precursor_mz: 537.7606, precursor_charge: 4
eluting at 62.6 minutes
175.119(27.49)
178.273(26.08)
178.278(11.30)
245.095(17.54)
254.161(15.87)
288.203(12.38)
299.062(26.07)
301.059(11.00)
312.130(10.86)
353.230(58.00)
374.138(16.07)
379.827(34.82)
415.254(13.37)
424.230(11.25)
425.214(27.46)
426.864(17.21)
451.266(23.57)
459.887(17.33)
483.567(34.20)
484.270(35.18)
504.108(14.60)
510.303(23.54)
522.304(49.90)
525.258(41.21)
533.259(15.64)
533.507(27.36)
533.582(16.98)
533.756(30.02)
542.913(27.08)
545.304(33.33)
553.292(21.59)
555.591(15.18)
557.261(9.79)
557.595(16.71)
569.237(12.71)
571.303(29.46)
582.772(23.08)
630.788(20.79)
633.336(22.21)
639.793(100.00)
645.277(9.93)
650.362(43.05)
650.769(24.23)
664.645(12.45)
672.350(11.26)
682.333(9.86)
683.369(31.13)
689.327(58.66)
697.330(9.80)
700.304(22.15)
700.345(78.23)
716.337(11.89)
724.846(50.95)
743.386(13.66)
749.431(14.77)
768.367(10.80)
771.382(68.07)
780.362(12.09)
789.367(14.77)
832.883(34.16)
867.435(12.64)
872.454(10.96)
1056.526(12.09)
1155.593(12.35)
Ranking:
  RPVMSEAVNDYVVQAYIR with a calcium ion in place of two protons (+37.947 Da) (unlocalised) [0.90]
Organism: Saccharomyces cerevisiae | Neutral mass: 2147.013 Da
Peak identities:
  175.119 y1
  288.203 y2
  451.266 y3
  522.304 y4
  650.362 y5
  749.431 y6
  582.772 y9++
  639.793 y10++
  689.327 y11++
  724.846 y12++
  789.367 y13++
  832.883 y14++
  254.161 b2
  353.230 b3
  484.270 b4
  571.303 b5
  700.345 b6
  771.382 b7
  569.237 b10++
  650.769 b11++
  700.304 b12++
  633.336 y5-NH3
  630.788 y10-H2O++
  716.337 y12-NH3++
  780.362 y13-H2O++
  553.292 b5-H2O
  682.333 b6-H2O
  672.350 a6
  743.386 a7
  533.259 p-H2O++++
  533.507 p-NH3++++
  533.756 p-NH3++++ isotope

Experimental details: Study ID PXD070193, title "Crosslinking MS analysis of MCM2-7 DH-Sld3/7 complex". The sample comes from Saccharomyces cerevisiae. Sample details: run type: fraction series; material: purified MCM2-7 double hexamer-Sld3/Sld7 protein complex; treatment: BS3 crosslinking; dose: 5 mM BS3; extract: tryptic peptides, size exclusion enriched crosslinked peptides; fraction: SEC fraction 9. Protein cleavage by trypsin. The peptides were measured on Orbitrap Fusion Lumos.